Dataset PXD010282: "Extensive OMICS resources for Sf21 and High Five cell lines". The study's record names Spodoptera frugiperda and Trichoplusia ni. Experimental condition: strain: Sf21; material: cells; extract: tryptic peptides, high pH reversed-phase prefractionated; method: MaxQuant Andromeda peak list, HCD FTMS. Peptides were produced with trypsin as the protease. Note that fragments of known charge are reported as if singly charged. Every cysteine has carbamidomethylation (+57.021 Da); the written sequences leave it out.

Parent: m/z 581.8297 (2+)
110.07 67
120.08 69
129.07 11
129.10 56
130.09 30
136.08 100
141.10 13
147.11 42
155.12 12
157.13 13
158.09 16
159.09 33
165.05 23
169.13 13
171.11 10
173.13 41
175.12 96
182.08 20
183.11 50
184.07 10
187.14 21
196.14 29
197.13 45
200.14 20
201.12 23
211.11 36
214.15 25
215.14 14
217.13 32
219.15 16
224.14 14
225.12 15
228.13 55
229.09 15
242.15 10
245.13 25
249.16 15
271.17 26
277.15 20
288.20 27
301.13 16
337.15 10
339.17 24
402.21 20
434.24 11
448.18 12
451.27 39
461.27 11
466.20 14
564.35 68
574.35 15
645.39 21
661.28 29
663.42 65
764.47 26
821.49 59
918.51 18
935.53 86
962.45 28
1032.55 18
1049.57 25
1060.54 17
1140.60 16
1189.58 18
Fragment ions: 175.12 = y1, 288.20 = y2, 451.27 = y3, 564.35 = y4, 663.42 = y5, 764.47 = y6, 821.49 = y7, 935.53 = y8, 1049.57 = y9, 228.13 = b2, 158.09 = y1-NH3, 271.17 = y2-NH3, 434.24 = y3-NH3, 918.51 = y8-NH3, 1032.55 = y9-NH3, 211.11 = b2-NH3, 200.14 = a2, 173.13 = internal TV-CO, 183.11 = internal TV-H2O, 201.12 = internal TV, 229.09 = internal NN, 249.16 = internal LY-CO, 277.15 = internal LY, 136.08 = Imm-Y
Candidate: LNNGTVLYLR
Certainty: very strong, 99%
PTMs: none
Elemental formula: C52H87N15O15
Calculated monoisotopic mass: 1161.6506 Da
Cleavages seen: 9 of 9
Precursor neutral mass: 1161.645 Da
Residues whose order the peaks leave open: none